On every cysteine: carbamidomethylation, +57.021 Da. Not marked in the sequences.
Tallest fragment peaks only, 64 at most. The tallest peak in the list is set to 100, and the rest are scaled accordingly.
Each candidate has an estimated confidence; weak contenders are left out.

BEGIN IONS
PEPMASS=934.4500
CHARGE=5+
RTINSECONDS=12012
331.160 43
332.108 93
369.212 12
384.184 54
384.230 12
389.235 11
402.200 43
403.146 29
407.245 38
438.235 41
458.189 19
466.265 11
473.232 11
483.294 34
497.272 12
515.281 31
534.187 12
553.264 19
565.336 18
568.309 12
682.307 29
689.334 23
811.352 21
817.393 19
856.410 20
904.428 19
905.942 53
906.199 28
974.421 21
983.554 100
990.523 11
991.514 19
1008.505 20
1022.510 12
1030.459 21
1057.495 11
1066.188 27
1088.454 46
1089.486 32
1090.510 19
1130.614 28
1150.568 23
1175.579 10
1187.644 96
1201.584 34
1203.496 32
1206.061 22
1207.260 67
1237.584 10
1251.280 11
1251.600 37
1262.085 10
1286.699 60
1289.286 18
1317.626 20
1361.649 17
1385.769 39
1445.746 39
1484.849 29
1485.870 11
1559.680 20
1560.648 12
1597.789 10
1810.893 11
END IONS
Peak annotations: 438.235 y3 +YQK; 553.264 y4 +D; 682.307 y5 +E; 811.352 y6 +E; 974.421 y7 +Y; 1088.454 y8 +N; 1203.496 y9 +D; 1559.680 y12 +NEI; 1262.085 y20++; 1597.789 y26++; 1207.260 y30+++; 1289.286 y32+++ +DM; 331.160 b3 +TQT; 402.200 b4 +A; 515.281 b5 +I; 384.184 b4-H2O; 497.272 b5-H2O; 568.309 b6-H2O; 1030.459 b10-H2O; 332.108 int SED; 403.146 int ASED
Proposed peptide: TQTAIASEDMPNTLTEAEKLLTQHENIKNEIDNYEEDYQK with an M+1 precursor
Probability: 0.80

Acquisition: Sample: Homo sapiens. Experimental condition: material: colon mucosa biopsy (sigmoid); clinical group: ulcerative colitis (non-inflamed tissue); method: nanoLC C18, Q Exactive Plus, positive DDA, label-free. Enzymatic digestion was performed using trypsin. Precursors were fragmented using HCD.